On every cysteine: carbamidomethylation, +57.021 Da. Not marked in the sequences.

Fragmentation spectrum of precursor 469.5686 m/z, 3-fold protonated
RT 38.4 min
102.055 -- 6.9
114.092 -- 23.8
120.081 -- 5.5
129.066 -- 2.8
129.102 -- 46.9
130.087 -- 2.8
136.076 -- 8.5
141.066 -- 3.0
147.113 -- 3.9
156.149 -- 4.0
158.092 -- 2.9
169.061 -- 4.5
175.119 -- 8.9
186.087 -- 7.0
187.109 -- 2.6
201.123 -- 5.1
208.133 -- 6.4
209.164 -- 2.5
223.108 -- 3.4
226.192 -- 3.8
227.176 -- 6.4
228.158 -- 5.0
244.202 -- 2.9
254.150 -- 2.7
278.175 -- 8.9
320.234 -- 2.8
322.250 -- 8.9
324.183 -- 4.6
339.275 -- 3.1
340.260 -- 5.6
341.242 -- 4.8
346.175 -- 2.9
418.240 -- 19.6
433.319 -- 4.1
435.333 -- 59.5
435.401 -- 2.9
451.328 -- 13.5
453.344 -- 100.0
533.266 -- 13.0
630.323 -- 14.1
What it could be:
1. GQYSLVEPDGSVR [90%]
Molecular formula: C60H95N17O22
Calculated monoisotopic mass: 1405.6838 Da
Precursor mass error: +0.2 ppm
Explained intensity: 19%
Bonds covered: 5 of 12
Protein match: GEO11286p1 (CG7072, Q5U126)
Residues: 80-92
Order not shown by the fragments: G1-Q2, Y3-E7, G10-V12
Peak annotations:
175.12 → y(1)
418.24 → y(4)
533.27 → y(5)
630.32 → y(6)
186.09 → b(2)
169.06 → b(2)-NH3
158.09 → a(2)
102.06 → immonium E
136.08 → immonium Y

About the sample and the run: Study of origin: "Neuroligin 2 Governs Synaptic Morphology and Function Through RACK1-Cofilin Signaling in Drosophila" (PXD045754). The sample analysed here came from Drosophila melanogaster. Protease for the digest: trypsin. Instrument and fragmentation method: Q Exactive, HCD.